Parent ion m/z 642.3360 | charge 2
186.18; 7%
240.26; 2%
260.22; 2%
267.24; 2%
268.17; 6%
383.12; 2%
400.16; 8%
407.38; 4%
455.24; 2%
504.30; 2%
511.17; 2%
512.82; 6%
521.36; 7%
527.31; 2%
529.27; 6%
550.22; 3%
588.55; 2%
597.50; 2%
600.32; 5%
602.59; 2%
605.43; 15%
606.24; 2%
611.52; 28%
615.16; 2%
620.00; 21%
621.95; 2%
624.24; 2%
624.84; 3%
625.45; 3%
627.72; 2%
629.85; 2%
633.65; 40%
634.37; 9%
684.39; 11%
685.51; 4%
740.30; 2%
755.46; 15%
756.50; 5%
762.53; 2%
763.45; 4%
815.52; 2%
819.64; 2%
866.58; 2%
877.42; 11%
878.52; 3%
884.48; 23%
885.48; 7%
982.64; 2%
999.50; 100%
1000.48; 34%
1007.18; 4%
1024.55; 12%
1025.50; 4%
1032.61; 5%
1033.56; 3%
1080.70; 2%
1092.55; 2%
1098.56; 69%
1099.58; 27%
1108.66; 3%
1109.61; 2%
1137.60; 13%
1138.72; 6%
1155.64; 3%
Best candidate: [Carbamidomethyl]-KVDEAYNFLK
Confidence in the match: 0.70
Alternative assignments: K[Carbamidomethyl]VDEAYNFLK 0.20
Taxon: Staphylococcus aureus
Measured neutral mass: 1282.657 Da
Ions assigned for the leading candidate:
mz,ion
186.18,b1+
260.22,y2+
267.24,b2-H2O+
268.17,b2-NH3+
383.12,b3-NH3+
400.16,b3+
407.38,y3+
504.30,y4-NH3+
511.17,b4-H2O+
521.36,y4+
529.27,b4+
600.32,b5+
633.65,precursor-H2O++
684.39,y5+
685.51,y5+ isotope
755.46,y6+
756.50,y6+ isotope
763.45,b6+
866.58,y7-H2O+
877.42,b7+
878.52,b7+ isotope
884.48,y7+
885.48,y7+ isotope
999.50,y8+
1000.48,y8+ isotope
1024.55,b8+
1025.50,b8+ isotope
1080.70,y9-H2O+
1098.56,y9+
1099.58,y9+ isotope
1137.60,b9+
1138.72,b9+ isotope

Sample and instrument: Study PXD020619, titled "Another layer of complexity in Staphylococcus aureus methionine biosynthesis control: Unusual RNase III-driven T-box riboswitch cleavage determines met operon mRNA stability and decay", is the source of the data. Biological source: Staphylococcus aureus subsp. aureus str. Newman. Proteins were subjected to digestion with trypsin. How were the ions fragmented? By CID. Fragment masses are of low resolution, good to about 0.5 m/z.